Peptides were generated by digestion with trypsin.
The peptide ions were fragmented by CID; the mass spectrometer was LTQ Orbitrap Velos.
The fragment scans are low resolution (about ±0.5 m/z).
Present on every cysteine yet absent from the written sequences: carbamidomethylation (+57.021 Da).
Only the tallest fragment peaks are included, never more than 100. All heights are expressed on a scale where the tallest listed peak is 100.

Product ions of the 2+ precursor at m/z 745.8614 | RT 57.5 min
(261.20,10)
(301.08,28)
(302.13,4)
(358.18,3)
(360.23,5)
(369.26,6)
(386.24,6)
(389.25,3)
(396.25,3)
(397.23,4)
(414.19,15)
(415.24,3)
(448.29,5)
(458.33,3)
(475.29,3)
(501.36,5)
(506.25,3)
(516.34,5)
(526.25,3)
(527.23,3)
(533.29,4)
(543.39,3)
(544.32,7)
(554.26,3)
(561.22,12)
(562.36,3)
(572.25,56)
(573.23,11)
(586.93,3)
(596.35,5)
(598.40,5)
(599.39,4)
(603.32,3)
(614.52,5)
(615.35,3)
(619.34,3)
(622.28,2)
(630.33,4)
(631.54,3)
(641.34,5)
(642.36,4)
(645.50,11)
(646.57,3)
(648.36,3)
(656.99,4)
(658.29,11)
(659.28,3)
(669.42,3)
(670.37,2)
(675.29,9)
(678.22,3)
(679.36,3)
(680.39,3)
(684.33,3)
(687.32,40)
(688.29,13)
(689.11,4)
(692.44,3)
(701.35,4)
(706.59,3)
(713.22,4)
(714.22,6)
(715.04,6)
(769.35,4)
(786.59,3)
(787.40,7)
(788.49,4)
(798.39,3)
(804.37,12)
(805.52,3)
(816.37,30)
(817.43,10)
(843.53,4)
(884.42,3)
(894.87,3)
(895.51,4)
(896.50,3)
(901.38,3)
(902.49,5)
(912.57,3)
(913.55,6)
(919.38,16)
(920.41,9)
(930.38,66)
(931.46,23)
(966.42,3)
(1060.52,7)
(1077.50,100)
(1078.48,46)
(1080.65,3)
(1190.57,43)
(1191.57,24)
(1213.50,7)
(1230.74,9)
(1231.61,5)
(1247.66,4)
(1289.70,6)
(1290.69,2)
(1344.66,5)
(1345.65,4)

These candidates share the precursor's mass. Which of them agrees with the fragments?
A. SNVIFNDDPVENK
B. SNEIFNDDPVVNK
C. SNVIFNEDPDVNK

Option C: SNVIFNEDPDVNK.

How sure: almost certain, 99%
Assignments: 261.20 (y2) | 301.08 (b3) | 360.23 (y3) | 386.24 (a4) | 396.25 (b4-H2O) | 397.23 (b4-NH3) | 414.19 (b4) | 415.24 (b4 M+1) | 475.29 (y4) | 533.29 (a5) | 544.32 (b5-NH3) | 554.26 (y5-H2O) | 561.22 (b5) | 562.36 (b5 M+1) | 572.25 (y5) | 573.23 (y5 M+1) | 645.50 (y11++) | 658.29 (b6-NH3) | 659.28 (b6-NH3 M+1) | 675.29 (b6) | 687.32 (y6) | 688.29 (y6 M+1) | 787.40 (b7-NH3) | 788.49 (b7-NH3 M+1) | 798.39 (y7-H2O) | 804.37 (b7) | 805.52 (b7 M+1) | 816.37 (y7) | 817.43 (y7 M+1) | 901.38 (b8-H2O) | 919.38 (b8) | 920.41 (b8 M+1) | 930.38 (y8) | 931.46 (y8 M+1) | 1077.50 (y9) | 1078.48 (y9 M+1) | 1190.57 (y10) | 1191.57 (y10 M+1) | 1213.50 (b11-NH3) | 1289.70 (y11) | 1290.69 (y11 M+1) | 1344.66 (b12) | 1345.65 (b12 M+1)